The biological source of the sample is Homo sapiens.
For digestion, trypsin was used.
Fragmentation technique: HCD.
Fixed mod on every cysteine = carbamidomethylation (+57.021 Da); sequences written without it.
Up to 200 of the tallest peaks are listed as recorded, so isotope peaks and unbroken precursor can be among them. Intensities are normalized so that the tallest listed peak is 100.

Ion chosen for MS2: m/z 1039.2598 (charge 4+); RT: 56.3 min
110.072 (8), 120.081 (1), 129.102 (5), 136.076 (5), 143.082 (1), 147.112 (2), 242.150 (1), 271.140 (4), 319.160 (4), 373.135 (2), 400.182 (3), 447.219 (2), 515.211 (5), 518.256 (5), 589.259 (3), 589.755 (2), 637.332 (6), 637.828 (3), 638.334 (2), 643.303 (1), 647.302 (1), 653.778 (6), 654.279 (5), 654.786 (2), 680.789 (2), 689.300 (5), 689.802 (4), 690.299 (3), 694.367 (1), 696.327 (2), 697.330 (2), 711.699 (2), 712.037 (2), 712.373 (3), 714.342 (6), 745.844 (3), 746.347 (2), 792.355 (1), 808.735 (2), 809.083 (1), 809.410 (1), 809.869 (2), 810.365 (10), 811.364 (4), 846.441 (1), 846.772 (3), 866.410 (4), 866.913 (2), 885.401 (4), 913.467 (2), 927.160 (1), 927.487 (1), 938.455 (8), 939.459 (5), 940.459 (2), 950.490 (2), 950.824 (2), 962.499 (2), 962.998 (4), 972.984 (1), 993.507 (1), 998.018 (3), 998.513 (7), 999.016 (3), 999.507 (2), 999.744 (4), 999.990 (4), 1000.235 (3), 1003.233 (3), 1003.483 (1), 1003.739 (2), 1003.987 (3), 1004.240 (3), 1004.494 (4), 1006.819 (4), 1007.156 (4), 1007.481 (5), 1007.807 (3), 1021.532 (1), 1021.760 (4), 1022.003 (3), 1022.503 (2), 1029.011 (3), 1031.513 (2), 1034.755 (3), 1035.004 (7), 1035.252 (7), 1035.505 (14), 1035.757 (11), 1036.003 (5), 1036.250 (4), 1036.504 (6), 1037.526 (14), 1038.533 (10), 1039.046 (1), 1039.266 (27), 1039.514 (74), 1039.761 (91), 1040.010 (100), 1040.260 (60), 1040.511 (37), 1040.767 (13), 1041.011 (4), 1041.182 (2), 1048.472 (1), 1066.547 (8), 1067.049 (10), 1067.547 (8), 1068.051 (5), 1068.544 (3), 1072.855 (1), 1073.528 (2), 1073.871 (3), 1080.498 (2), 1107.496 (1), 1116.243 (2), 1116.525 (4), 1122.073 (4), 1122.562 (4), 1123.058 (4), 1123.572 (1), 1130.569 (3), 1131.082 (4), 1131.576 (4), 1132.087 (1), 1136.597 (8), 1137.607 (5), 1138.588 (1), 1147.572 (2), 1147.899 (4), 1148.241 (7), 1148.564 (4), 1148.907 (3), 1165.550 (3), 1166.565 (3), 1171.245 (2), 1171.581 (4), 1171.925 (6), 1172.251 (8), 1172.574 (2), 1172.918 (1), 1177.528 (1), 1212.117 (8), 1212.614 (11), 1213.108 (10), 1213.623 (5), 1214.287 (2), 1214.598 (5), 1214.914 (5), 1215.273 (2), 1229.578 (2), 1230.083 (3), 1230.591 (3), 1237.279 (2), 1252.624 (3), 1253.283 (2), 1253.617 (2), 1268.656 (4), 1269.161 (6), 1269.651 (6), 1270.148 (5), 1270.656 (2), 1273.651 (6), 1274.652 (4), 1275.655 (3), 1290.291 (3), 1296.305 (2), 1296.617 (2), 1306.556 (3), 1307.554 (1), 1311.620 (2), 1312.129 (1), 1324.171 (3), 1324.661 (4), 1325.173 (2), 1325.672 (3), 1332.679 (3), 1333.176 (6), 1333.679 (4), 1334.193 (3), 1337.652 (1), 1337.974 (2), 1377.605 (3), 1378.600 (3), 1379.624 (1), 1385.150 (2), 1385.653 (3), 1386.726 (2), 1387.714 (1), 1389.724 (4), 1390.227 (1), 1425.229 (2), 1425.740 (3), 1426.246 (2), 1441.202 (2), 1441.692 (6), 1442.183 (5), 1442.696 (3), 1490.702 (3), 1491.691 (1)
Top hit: AAQEDKAGNYEEALQLYQHAVQYFLHVVKYEAQGDK
Match confidence: near certain, 99%
Lower-ranked matches: n/a
Mods: none
Formula: C187H277N49O59
Calculated monoisotopic mass: 4153.0181 Da
Intensity explained: 70%
Protein: Vacuolar protein sorting-associated protein 4B (VPS4B, O75351)
Neutral mass: 4153.010 Da
Residues whose order the peaks leave open: G8-N9, Y23-F24, G34-D35
Explained peaks:
110.072  Imm-H
120.081  Imm-F
129.102  y1-H2O+
136.076  Imm-Y
143.082  b2+
147.112  y1+
242.150  internal LQ
271.140  b3+
319.160  y3+
373.135  internal QED
400.182  b4+
447.219  y4+
515.211  b5+
518.256  y5+
589.259  b11++
589.755  b11++ isotope
637.332  y11++
637.828  y11++ isotope
638.334  y11++ 2nd isotope
643.303  b6+
647.302  y6+
653.778  b12++
654.279  b12++ isotope
654.786  b12++ 2nd isotope
680.789  b13-NH3++
689.300  b13++
689.802  b13++ isotope
690.299  b13++ 2nd isotope
696.327  b7-H2O+
697.330  b7-H2O+ isotope
714.342  b7+
745.844  b14++
746.347  b14++ isotope
792.355  y7-H2O+
809.869  b15++
810.365  y7+
811.364  y7+ isotope
866.410  b16++
866.913  b16++ isotope
885.401  b9+
938.455  y8+
939.459  y8+ isotope
940.459  y8+ 2nd isotope
962.499  y16++
962.998  y16++ isotope
998.018  y17++
998.513  y17++ isotope
999.016  y17++ 2nd isotope
1003.739  y34++++
1003.987  y34++++ isotope
1004.240  y34++++ 2nd isotope
1004.494  y34++++ 3rd isotope
1006.819  b26+++
1007.156  b26+++ isotope
1034.755  prec-H2O++++
1035.004  prec-NH3++++
1035.252  prec-NH3++++ isotope
1035.505  prec-NH3++++ 2nd isotope
1035.757  prec-NH3++++ 3rd isotope
1037.526  y9+
1038.533  y9+ isotope
1039.266  prec++++
1039.514  prec++++ isotope
1039.761  prec++++ 2nd isotope
1040.010  prec++++ 3rd isotope
1048.472  b10+
1066.547  y18++
1067.049  y18++ isotope
1067.547  y18++ 2nd isotope
1068.051  y18++ 3rd isotope
1072.855  b28+++
1080.498  b19++
1107.496  b20-NH3++
1122.073  y19-NH3++
1130.569  y19++
1136.597  y10+
1137.607  y10+ isotope
1147.572  y29+++
1147.899  y29+++ isotope
1148.241  y29+++ 2nd isotope
1165.550  b21++
1171.245  y30+++
1171.581  y30+++ isotope
1171.925  y30+++ 2nd isotope
1172.251  y30+++ 3rd isotope
1177.528  b11+
1212.117  y20++
1212.614  y20++ isotope
1213.108  y20++ 2nd isotope
1229.578  b22++
1230.083  b22++ isotope
1230.591  b22++ 2nd isotope
1268.656  y21++
1269.161  y21++ isotope
1273.651  y11+
1274.652  y11+ isotope
1275.655  y11+ 2nd isotope
1306.556  b12+
1307.554  b12+ isotope
1324.171  y22-NH3++
1324.661  y22-NH3++ isotope
1325.173  y22-NH3++ 2nd isotope
1325.672  y22-NH3++ 3rd isotope
1332.679  y22++
1333.176  y22++ isotope
1333.679  y22++ 2nd isotope
1377.605  b13+
1378.600  b13+ isotope
1386.726  y12+
1441.202  b25++
1441.692  b25++ isotope
1442.183  b25++ 2nd isotope
1442.696  b25++ 3rd isotope